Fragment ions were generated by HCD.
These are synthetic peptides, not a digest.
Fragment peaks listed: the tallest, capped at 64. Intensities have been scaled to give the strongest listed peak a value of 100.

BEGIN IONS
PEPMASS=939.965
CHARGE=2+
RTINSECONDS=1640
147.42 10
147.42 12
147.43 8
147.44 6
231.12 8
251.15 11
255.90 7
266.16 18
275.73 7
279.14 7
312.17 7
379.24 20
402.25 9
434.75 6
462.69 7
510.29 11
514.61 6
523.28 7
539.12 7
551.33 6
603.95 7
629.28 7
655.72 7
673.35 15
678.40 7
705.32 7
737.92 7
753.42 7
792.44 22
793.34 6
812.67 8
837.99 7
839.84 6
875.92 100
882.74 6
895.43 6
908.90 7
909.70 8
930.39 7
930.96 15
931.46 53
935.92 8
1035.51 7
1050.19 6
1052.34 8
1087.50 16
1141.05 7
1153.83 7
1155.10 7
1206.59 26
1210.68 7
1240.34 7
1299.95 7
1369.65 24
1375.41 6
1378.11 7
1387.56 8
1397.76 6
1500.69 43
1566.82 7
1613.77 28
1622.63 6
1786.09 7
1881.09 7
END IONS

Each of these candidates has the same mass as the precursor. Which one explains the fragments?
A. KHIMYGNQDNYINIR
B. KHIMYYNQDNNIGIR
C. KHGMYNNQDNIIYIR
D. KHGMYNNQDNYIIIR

KHIMYGNQDNYINIR, choice A.

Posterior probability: 0.99
Assigned peaks: 251.15 -> internal HI; 266.16 -> b2; 379.24 -> b3; 402.25 -> y3; 510.29 -> b4; 673.35 -> b5; 678.40 -> y5; 792.44 -> y6; 875.92 -> y14²⁺; 930.96 -> parent-H2O²⁺; 931.46 -> parent-NH3²⁺; 1035.51 -> y8; 1087.50 -> b9; 1206.59 -> y10; 1369.65 -> y11; 1500.69 -> y12; 1613.77 -> y13